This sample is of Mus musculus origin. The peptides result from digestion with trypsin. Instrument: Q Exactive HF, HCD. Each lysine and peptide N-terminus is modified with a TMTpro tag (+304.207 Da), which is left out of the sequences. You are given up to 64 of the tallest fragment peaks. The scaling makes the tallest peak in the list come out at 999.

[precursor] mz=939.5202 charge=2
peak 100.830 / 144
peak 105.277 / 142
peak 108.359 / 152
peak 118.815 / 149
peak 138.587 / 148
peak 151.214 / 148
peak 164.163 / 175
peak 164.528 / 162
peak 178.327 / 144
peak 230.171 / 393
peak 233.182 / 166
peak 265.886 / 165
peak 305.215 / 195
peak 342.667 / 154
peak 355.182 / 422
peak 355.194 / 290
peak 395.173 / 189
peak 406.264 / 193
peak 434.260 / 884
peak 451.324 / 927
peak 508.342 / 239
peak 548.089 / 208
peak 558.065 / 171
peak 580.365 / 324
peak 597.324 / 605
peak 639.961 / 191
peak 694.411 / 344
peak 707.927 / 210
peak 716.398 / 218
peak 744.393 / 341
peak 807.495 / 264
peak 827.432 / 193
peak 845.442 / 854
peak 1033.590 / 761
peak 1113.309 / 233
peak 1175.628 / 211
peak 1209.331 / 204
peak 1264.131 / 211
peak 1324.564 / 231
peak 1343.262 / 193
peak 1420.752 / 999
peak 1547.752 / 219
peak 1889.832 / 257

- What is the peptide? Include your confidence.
  EYFTPELNEK (confidence 0.99)

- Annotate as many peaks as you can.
  y1 451.324 | b1 434.260 | b4 845.442 | y6 1033.590 | b2 597.324 | y3 694.411 | b3 744.393 | y2 580.365 | y4 807.495 | a3 716.398 | cleaved tag 305.215 | a1 406.264 | b4-18 827.432

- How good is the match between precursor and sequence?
  We calculate m/z 939.5107, so the error is +10.1 ppm.

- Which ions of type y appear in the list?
  y1, y2, y3, y4 and y6.

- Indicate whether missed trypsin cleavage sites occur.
  There are none.

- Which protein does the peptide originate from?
  Sulfotransferase (Sult5a1, Q91X36), residues 261 to 270.